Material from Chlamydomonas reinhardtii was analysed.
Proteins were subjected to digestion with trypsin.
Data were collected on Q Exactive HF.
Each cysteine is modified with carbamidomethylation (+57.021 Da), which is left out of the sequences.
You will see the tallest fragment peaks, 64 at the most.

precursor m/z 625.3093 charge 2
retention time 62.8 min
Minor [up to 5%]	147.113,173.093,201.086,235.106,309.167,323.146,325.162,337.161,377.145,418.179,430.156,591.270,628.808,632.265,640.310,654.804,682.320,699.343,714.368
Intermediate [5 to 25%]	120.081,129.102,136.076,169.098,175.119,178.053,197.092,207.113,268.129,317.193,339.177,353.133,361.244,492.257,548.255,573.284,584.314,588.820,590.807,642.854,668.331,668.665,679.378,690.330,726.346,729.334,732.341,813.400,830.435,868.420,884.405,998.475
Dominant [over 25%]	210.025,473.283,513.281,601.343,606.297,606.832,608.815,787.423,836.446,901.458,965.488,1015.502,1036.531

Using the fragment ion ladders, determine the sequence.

The precursor, m/z 625.3093 with charge state 2+, has neutral mass 1248.604 Da.

y ions: C-terminus first, starting mass water plus a proton (19.018):
y1 175.119: +156.101 = R
y3 317.193: +142.074 = a gap consistent with A + A
y(n) 473.283: +156.090 = a gap that could be R, or G + V
y(n) 601.343: +128.060 = Q
y(n) 787.423: +186.080 = W
y(n) 901.458: +114.035 = N
y(n) 1015.502: +114.044 = N
MH+ exceeds the last y ion by 234.11, corresponding to a gap that could be A + Y, or F + S, or H + P

Result: [234.11]NNWQ[156.090][142.074]R, incomplete where a mass is shown.

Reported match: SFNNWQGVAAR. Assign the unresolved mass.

SF accounts for the 234.11 gap (calc. 234.100).
GV accounts for the 156.090 gap (calc. 156.090).
AA accounts for the 142.074 gap (calc. 142.074).
The whole peptide comes to 1248.600 Da, against 1248.604 measured.

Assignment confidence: 99%
Peak annotations: Imm-F at 120.08, y(1) at 175.12, a(2) at 207.11, b(2) at 235.11, y(3) at 317.19, y(5) at 473.28, y(10)-NH3++ at 573.28, y(6)-NH3 at 584.31, y(6) at 601.34, y(7) at 787.42, y(8) at 901.46, y(9)-NH3 at 998.48, y(9) at 1015.50